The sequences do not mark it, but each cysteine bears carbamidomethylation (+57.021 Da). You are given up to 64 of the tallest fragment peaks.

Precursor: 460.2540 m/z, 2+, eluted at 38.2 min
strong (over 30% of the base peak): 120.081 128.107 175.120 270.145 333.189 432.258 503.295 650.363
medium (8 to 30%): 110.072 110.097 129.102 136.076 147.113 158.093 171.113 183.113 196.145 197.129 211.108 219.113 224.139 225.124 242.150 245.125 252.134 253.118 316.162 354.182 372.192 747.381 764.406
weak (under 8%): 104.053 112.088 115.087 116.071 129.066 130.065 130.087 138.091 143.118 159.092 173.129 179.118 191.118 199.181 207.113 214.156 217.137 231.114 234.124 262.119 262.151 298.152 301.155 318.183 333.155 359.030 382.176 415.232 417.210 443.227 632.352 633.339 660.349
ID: (+42.01)-LNFAVASR (confident, 99%)
Modified residues: acetylation on the N-terminus
Elemental formula: C41H66N12O12
Mass error: +1.2 ppm
Intensity explained: 71%
Cleavages seen: 7 of 7
Taxon: Homo sapiens
Residues the ladder does not order: none
Annotation: 175.120 (y1+), 262.151 (y2+), 333.189 (y3+), 432.258 (y4+), 503.295 (y5+), 650.363 (y6+), 764.406 (y7+), 270.145 (b2+), 417.210 (b3+), 158.093 (y1-NH3+), 245.125 (y2-NH3+), 316.162 (y3-NH3+), 415.232 (y4-NH3+), 632.352 (y6-H2O+), 633.339 (y6-NH3+), 747.381 (y7-NH3+), 252.134 (b2-H2O+), 253.118 (b2-NH3+), 128.107 (a1+), 242.150 (a2+), 143.118 (int. AV-CO), 171.113 (int. AV), 191.118 (int. FA-CO), 219.113 (int. FA), 234.124 (int. NF-CO), 262.119 (int. NF), 318.183 (int. FAV), 333.155 (int. NFA), 112.088 (immonium R-NH3), 120.081 (immonium F)

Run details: Taxonomy: Homo sapiens. The protease used was trypsin. Spectra were acquired by HCD fragmentation.